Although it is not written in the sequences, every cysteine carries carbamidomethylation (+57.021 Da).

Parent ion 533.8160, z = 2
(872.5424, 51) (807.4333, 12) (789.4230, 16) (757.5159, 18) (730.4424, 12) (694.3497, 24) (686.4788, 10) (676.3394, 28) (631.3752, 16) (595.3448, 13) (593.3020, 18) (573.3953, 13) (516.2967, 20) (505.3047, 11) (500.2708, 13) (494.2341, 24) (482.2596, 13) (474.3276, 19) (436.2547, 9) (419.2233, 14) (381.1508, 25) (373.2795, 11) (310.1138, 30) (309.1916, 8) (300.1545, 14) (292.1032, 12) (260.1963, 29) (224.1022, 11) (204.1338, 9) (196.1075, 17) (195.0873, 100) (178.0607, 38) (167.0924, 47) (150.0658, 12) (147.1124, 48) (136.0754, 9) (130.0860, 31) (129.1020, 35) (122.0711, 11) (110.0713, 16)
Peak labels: 147.1124 (y1) | 260.1963 (y2) | 373.2795 (y3) | 474.3276 (y4) | 573.3953 (y5) | 686.4788 (y6) | 757.5159 (y7) | 872.5424 (y8) | 505.3047 (y9^2) | 195.0873 (b2) | 310.1138 (b3) | 381.1508 (b4) | 494.2341 (b5) | 593.3020 (b6) | 694.3497 (b7) | 807.4333 (b8) | 129.1020 (y1-18) | 130.0860 (y1-17) | 292.1032 (b3-18) | 676.3394 (b7-18) | 789.4230 (b8-18) | 167.0924 (a2) | 300.1545 (internal DAI) | 110.0713 (imm. H)
Sequences that fit:
1. GHDAIVTLLK, 99%
Mods: none
Chemical formula: C48H83N13O14
Calculated mass: 1065.6182 Da
Mass error: -0.7 ppm
Intensity explained: 74%
Bond coverage: 9 of 9
Residues whose order the peaks leave open: none

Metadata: Taxon: Homo sapiens. Deep label-free proteomics of cardiac biopsies taken during mitral valve surgery from patients with mitral valve regurgitation and dilated left atrium but no atrial fibrillation, comparing right atrium, left atrium and left ventricle. These runs cover only right atrial biopsies from three individuals, each pre-fractionated into 12 high-pH fractions. Protein digestion was performed with trypsin. Note that the data were acquired on Q Exactive with HCD fragmentation.